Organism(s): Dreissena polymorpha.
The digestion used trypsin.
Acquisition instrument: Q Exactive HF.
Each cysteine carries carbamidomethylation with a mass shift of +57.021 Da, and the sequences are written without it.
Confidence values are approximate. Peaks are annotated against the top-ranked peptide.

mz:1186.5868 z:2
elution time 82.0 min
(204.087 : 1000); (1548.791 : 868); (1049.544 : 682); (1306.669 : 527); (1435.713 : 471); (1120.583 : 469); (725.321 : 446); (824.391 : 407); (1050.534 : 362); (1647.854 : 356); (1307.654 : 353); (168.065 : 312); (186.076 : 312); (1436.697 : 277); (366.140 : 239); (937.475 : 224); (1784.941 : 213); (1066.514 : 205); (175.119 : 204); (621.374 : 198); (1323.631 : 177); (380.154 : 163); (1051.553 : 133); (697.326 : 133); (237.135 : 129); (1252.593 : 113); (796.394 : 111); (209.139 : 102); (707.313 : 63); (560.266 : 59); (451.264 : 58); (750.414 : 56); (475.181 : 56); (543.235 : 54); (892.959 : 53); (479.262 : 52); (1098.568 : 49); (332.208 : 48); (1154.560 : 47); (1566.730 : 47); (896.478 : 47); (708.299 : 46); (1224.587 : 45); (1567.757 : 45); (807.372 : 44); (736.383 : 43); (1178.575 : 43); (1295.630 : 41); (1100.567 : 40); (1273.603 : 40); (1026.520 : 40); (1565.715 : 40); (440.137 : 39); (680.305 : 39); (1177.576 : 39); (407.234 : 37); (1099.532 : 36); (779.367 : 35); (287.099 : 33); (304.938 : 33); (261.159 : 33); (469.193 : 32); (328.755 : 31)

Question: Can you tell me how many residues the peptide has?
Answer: It contains 21 residues.

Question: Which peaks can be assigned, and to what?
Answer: y1 +R = 175.119; y3 +YL = 451.264; y5 +GI = 621.374; y6 +E = 750.414; y9 +PMA = 1049.544; y10 +A = 1120.583; y11 +W = 1306.669; y12 +E = 1435.713; y13 +L = 1548.791; y14 +V = 1647.854; y15²⁺ +H = 892.959; b5 = 475.181; b7 +IH = 725.321; b8 +V = 824.391; b9 +L = 937.475; b10 +E = 1066.514; b11 +W = 1252.593; b12 +A = 1323.631; b20²⁺ = 1099.532; y18-NH3²⁺ = 1026.520; b7-H2O = 707.313; b7-NH3 = 708.299; b8-NH3 = 807.372; a7 = 697.326; a8 = 796.394; a12 = 1295.630; prec-H2O²⁺ = 1177.576; internal-HV-CO = 209.139; internal-HV = 237.135; internal-DNG = 287.099; internal-HVLE = 479.262

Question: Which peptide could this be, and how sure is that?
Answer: {"TSDNGIHVLEWAPMAEGIYLR": 0.99}

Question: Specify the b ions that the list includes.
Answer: b5, b7, b8, b9, b10, b11, b12 and b20.

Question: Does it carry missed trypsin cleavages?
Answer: Missed cleavages: none.

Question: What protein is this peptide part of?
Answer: 1,4-alpha-glucan branching enzyme (DPMN_007684, A0A9D4MWM9), residues 63 to 83; number of other genes with the same peptide: 1.

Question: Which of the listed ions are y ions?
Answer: y1, y3, y5, y6, y9, y10, y11, y12, y13, y14 and y15.